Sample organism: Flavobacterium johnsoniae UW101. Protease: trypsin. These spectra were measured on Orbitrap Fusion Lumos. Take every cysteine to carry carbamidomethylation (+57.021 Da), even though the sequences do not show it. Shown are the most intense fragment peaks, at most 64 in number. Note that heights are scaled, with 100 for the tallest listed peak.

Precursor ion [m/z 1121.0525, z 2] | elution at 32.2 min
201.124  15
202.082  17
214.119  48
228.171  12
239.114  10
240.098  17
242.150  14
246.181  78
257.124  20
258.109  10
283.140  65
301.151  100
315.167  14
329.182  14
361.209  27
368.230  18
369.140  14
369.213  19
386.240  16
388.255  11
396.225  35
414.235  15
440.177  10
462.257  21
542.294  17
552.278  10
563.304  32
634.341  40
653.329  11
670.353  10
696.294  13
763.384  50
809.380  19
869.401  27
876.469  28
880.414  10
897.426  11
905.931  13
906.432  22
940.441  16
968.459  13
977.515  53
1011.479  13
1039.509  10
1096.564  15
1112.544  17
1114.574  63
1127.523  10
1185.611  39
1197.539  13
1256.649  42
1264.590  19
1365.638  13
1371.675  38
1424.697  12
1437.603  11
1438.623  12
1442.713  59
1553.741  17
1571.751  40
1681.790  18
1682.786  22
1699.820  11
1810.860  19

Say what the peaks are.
{"246.181": "y2", "361.209": "y3", "462.257": "y4", "563.304": "y5", "634.341": "y6", "763.384": "y7", "876.469": "y8", "977.515": "y9", "1114.574": "y10", "1185.611": "y11", "1256.649": "y12", "1371.675": "y13", "1442.713": "y14", "1571.751": "y15", "1699.820": "y16", "214.119": "b2", "301.151": "b3", "414.235": "b4", "542.294": "b5", "670.353": "b6", "1127.523": "b11", "1264.590": "b12", "1365.638": "b13", "228.171": "y2-H2O", "1096.564": "y10-H2O", "1424.697": "y14-H2O", "1553.741": "y15-H2O", "1681.790": "y16-H2O", "1682.786": "y16-NH3", "1810.860": "y17-NH3", "905.931": "y17-NH3^2+", "283.140": "b3-H2O", "396.225": "b4-H2O", "653.329": "b6-NH3", "386.240": "a4", "1112.544": "prec-NH3^2+", "201.124": "internal SL", "202.082": "internal NS", "239.114": "internal HT", "240.098": "internal QE-H2O", "242.150": "internal LQ", "257.124": "internal QQ", "258.109": "internal QE", "315.167": "internal NSL", "329.182": "internal SLQ", "906.432": "y17-NH3^2+ 13C"}

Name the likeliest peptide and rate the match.
VNSLQQEADAAHTIEATTDVK
Confidence: very high

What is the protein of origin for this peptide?
6-phosphogluconate dehydrogenase, decarboxylating (Fjoh_4799, A5FAH3), residues 39 to 59.

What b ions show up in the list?
b2, b3, b4, b5, b6, b11, b12 and b13.